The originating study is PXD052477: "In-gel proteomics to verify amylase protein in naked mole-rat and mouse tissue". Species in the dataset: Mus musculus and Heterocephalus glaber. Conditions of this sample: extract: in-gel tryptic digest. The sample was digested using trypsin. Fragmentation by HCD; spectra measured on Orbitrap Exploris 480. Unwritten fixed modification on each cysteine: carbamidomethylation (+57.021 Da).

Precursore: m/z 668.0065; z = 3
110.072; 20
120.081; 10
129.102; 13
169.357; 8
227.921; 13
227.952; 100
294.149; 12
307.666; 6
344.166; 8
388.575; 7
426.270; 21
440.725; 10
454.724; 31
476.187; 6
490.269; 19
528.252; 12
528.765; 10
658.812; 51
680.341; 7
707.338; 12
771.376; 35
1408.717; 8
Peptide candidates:
1. [Gln->pyro-Glu]-QDRFAGLHFFNPVPVM[Oxidation]K	90%
Mods: cyclisation to pyroglutamate on the N-terminus and oxidation on M16
Molecular formula: C94H136N24O23S
Precursor error: +2.3 ppm
Backbone bonds with an ion: 7 of 16
Precursor neutral mass: 2000.998 Da
Stretches of unproven order: Q1-L7, F10-N11, P14-V15, M16-K17
What each peak is: immonium H 110.07, immonium F 120.08, y1-H2O 129.10, y2 294.15, int PVM[Oxidation] 344.17, y4-CH4SO 426.27, b8^2+ 454.72, y4 490.27, b9^2+ 528.25, b11^2+ 658.81, b12^2+ 707.34, b7 771.38